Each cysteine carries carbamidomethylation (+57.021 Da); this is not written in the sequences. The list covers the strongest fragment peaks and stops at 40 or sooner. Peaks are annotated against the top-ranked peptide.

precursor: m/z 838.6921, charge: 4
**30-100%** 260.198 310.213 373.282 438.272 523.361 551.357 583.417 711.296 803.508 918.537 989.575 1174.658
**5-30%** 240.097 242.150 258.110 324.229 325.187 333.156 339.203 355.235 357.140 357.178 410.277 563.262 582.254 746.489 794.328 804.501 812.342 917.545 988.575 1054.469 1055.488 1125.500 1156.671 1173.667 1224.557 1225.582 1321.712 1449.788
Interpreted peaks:
260.198  y2
373.282  y3
583.417  y5
746.489  y6
803.508  y7
917.545  y8
988.575  y9
1173.667  y11
242.150  b3
339.203  b4
438.272  b5
551.357  b6
410.277  a5
523.361  a6
240.097  internal EQ-H2O
258.110  internal EQ
310.213  internal IPV
324.229  internal PII
333.156  internal QFG
357.140  internal PGSD
357.178  internal VEQ
Potential peptides:
1. AGIPVIPGSDGPAETLEAVEQFGQANGYPIIIK [fairly confident, 90%]
Calculated monoisotopic mass: 3350.7398 Da | Bonds covered: 12 of 32 | Source protein: Pyruvate carboxylase (pyc, Q9KWU4) | Residues: 131-163 | Species: Bacillus subtilis | Residues whose order the peaks leave open: A1-I3, P7-F22, G23-Q24, P29-I30, I32-K33

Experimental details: Species in the dataset: Escherichia coli and Bacillus subtilis subsp. subtilis 6051-HGW. Recorded for this sample: strain: ATCC 6051; material: cells; medium: Bacillus minimal medium with glucose; treatment: glucose-2-13C labeling; dose: 0% 13C2 glucose (natural abundance). The digest was prepared with trypsin. The instrument was Q Exactive Plus, and the fragmentation method was HCD.